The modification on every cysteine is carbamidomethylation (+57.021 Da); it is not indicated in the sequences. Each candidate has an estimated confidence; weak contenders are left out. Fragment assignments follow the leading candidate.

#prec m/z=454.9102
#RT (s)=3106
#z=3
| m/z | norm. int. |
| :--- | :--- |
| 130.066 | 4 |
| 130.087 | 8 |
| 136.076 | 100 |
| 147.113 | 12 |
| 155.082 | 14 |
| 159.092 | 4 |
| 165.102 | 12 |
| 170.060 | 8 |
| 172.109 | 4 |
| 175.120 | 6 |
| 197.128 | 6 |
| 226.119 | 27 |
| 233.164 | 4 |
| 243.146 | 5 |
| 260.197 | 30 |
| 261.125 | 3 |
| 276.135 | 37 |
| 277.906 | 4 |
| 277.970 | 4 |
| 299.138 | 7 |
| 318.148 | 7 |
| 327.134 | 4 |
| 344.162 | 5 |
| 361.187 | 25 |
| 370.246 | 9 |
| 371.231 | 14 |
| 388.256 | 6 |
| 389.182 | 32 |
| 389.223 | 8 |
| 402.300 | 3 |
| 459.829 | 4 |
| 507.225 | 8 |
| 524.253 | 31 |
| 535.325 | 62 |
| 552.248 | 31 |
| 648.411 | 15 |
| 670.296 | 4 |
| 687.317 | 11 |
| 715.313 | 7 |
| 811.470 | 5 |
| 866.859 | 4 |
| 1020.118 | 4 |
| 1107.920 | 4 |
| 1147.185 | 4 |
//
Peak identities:
ion	m/z
y1	147.113
y2	260.197
y3	388.256
y4	535.325
y5	648.411
y6	811.470
b2	261.125
b3	318.148
b4	389.182
b5	552.248
b6	715.313
y1-NH3	130.087
y3-H2O	370.246
y3-NH3	371.231
a4	361.187
a5	524.253
a6	687.317
int PG	155.082
int PGA	226.119
int FQ	276.135
int YY-CO	299.138
int YY	327.134
Imm-Y	136.076
Suggested sequence: YPGAYYIFQIK
Confidence: 0.99
Modified residues: none; Calculated monoisotopic mass: 1361.7020 Da; Matched intensity: 82%; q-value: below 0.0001; From protein: Fibulin-5 (Fbln5, Q9WVH9); Location: 374-384; Stretches of unproven order: Y1-P2

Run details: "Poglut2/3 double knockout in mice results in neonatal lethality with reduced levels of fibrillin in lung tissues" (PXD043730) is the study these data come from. Origin (species): Mus musculus. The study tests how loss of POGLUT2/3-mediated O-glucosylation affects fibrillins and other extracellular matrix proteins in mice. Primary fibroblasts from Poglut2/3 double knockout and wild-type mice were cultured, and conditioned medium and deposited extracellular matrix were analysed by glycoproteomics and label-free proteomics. The protein sample was treated with trypsin for digestion. Acquisition: HCD on Q Exactive.